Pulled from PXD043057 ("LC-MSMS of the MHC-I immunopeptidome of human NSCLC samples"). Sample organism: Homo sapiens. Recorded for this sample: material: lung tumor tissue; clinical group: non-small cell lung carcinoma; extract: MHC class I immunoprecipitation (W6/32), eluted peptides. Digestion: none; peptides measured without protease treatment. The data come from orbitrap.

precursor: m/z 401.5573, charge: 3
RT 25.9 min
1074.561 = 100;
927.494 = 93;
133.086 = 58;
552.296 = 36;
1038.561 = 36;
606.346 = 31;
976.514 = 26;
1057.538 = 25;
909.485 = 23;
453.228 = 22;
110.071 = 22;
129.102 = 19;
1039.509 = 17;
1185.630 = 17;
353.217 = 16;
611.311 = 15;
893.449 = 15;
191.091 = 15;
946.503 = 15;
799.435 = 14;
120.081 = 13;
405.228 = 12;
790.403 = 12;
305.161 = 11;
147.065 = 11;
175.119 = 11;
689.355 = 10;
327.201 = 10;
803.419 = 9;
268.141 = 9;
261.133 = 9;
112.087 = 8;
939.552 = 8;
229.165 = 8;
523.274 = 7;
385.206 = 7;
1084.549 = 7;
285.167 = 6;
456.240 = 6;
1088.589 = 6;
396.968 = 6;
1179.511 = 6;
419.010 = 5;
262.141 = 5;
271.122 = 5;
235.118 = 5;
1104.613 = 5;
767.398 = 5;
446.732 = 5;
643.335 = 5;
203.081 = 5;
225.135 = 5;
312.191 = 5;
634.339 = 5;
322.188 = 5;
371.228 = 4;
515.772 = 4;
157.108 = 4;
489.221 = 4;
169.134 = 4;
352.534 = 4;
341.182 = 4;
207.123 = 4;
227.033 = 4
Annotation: 110.071: Imm-H, 112.087: Imm-R-NH3, 120.081: b2-H2O++, 229.165: a2, 268.141: y4-NH3++, 305.161: y2-NH3, 322.188: y2, 453.228: y3, 523.274: int(QRTH), 552.296: y4, 634.339: b5-NH3, 689.355: y5, 790.403: y6, 946.503: y7, 1057.538: y8-NH3, 1074.561: y8
Top hit: KQRTHVMRF - very strong, 99%
Formula: C52H87N19O12S; Calculated monoisotopic mass: 1201.6502 Da; Matched intensity: 34%; Backbone bonds with an ion: 7 of 8; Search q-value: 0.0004; Protein: NADH dehydrogenase [ubiquinone] 1 alpha subcomplex subunit 6 (NDUFA6, P56556); Protein positions: 98-106; Observed mass: 1201.650 Da; Order taken from the database: R8-F9